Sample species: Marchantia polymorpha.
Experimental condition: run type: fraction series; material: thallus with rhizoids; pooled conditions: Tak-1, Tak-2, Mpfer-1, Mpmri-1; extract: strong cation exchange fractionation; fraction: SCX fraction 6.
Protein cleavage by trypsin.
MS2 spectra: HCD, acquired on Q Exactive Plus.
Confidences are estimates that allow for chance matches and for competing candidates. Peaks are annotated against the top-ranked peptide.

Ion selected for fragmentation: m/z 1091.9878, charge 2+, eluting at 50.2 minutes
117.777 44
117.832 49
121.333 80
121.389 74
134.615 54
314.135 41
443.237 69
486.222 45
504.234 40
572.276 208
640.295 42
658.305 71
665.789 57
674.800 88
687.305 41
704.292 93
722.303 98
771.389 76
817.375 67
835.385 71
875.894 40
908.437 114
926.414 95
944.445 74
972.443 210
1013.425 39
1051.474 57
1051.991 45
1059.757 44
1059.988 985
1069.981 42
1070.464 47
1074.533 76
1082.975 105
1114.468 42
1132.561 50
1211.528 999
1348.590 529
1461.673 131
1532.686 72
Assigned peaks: 314.135 = b3-H2O, 443.237 = y4, 486.222 = b5-H2O, 504.234 = b5, 572.276 = y5, 658.305 = b12-H2O²⁺, 665.789 = y11-H2O²⁺, 674.800 = y11²⁺, 687.305 = y6, 704.292 = b7-H2O, 722.303 = b7, 771.389 = b8-CH4SO, 817.375 = b8-H2O, 835.385 = b8, 875.894 = y15²⁺, 926.414 = y16²⁺, 944.445 = a9, 972.443 = b9, 1013.425 = y8, 1051.474 = b10-H2O, 1059.988 = precursor-CH4SO²⁺, 1082.975 = precursor-H2O²⁺, 1114.468 = y9, 1211.528 = y10, 1348.590 = y11, 1461.673 = y12, 1532.686 = y13
Top hit: TTETAM[+15.9949]AIHPTYYDENGPR
Reliability: confident, 99%
Modifications: oxidation on M6; Calculated mass: 2181.9637 Da; Bonds covered: 12 of 18; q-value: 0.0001